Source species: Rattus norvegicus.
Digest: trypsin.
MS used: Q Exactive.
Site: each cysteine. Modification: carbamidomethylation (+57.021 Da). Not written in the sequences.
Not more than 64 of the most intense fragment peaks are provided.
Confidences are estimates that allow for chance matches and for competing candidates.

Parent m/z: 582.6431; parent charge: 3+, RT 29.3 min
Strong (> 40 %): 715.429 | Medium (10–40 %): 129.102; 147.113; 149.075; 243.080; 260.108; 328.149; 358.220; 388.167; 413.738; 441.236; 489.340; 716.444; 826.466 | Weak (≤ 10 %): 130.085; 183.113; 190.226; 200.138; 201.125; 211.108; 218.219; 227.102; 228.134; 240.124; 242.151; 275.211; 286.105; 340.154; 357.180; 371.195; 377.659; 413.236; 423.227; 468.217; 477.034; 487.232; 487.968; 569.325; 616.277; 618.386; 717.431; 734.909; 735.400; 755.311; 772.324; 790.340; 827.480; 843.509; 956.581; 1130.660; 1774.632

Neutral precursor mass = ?
The expression (m/z − 1.00728) × 3 evaluates to 1744.907 Da.

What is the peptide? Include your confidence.
MQQVESSLQPETLKK
Match confidence: high, 99%

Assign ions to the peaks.
y6 at 715.429, b2 at 260.108, y1-H2O at 129.102, b3 at 388.167, y4 at 489.340, y6++ at 358.220, y1 at 147.113, int PET at 328.149, y7-NH3 at 826.466, y7-NH3++ at 413.738, b2-NH3 at 243.080, int PETL at 441.236, int SL-H2O at 183.113, int QVE at 357.180, b4 at 487.232, y1-NH3 at 130.085, int QV-CO at 200.138, y10 at 1130.660, y7 at 843.509, y2 at 275.211, y5 at 618.386, int LQ at 242.151, int QV at 228.134, y13-NH3++ at 735.400, y13-H2O++ at 734.909, b5 at 616.277, b7 at 790.340, int SL at 201.125, b7-H2O at 772.324, y8 at 956.581, int PE at 227.102

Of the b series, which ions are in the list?
b2, b3, b4, b5 and b7.

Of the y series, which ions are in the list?
y1, y2, y4, y5, y6, y7, y8 and y10.

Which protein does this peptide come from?
Serine protease inhibitor 2.1 (P09005), residues 80 to 94; number of other genes with the same peptide: 3.

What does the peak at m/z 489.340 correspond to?
The ion at m/z 489.340 is y4, corresponding to the last 4 residues (TLKK), charge 1+.